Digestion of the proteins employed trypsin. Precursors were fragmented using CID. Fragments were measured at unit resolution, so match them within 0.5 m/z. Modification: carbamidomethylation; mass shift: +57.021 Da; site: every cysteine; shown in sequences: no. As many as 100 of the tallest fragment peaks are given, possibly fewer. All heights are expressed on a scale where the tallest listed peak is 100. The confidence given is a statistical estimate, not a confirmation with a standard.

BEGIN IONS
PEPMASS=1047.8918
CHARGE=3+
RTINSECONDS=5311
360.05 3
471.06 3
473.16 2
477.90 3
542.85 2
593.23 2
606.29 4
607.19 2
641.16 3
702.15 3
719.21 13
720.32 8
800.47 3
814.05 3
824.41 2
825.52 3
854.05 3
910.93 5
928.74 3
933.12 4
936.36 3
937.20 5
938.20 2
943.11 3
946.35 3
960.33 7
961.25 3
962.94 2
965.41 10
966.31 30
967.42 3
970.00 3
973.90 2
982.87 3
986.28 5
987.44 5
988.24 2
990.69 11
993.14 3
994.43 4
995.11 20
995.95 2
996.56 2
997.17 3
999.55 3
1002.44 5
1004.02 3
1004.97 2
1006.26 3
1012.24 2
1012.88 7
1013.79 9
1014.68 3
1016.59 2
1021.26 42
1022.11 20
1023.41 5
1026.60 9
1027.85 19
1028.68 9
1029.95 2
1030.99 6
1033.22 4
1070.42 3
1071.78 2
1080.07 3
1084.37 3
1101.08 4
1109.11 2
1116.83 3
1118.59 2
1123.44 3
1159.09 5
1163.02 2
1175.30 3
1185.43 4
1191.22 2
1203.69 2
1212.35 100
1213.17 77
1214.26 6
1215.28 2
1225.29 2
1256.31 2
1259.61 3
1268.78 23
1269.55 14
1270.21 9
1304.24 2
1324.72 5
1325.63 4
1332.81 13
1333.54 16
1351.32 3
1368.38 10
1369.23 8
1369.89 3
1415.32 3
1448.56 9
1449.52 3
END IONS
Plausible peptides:
#1 FVCAQLPNAVLESISVIDTPGILSGEKQR | fairly high, 90%
Elemental formula: C138H229N37O44S
Calculated monoisotopic mass: 3140.6540 Da
Error: -0.1 ppm
Intensity explained: 29%
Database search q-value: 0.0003
Measured neutral mass: 3140.654 Da
Stretches of unproven order: F1-V2, P7-L11, E12-R29
Labelled peaks:
  606.29 b5+
  607.19 b5+ isotope
  719.21 b6+
  965.41 y18++
  966.31 y27+++
  1212.35 y23++
  1268.78 y24++
  1332.81 y25++
  1368.38 y26++
  1448.56 y27++